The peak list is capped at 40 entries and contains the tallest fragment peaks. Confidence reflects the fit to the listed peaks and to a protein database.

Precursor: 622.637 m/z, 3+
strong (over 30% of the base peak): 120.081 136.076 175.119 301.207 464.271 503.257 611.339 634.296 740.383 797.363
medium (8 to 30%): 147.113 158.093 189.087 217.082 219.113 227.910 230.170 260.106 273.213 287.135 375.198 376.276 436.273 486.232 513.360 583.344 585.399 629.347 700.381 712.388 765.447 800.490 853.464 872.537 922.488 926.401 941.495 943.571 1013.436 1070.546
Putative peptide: (+229.16)-AYFELSEYMQAER [99%]
Elemental formula: C81[13C]4H125N18[15N]O26S
Backbone bonds with an ion: 11 of 12
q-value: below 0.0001
Protein match: Cell division cycle protein 27 homolog (CDC27, P30260)
Peaks accounted for: {"b4": 740.383, "imm. Y": 136.076, "b2": 464.271, "b3": 611.339, "imm. F": 120.081, "y1": 175.119, "y6": 797.363, "y5": 634.296, "y4": 503.257, "b1": 301.207, "tag ion": 230.170, "a4": 712.388, "y8": 1013.436, "y3": 375.198, "b5": 853.464, "a3": 583.344, "int SE": 217.082, "y4-NH3": 486.232, "b6-H2O": 922.488, "y7": 926.401, "int SE-CO": 189.087, "a2": 436.273, "y1-NH3": 158.093, "y2-NH3": 287.135, "int MQ": 260.106, "a1": 273.213}

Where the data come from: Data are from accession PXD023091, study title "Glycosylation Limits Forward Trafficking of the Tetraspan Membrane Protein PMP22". The sample was obtained from Homo sapiens. Proteolysis was carried out with trypsin. Method used for fragmentation: HCD.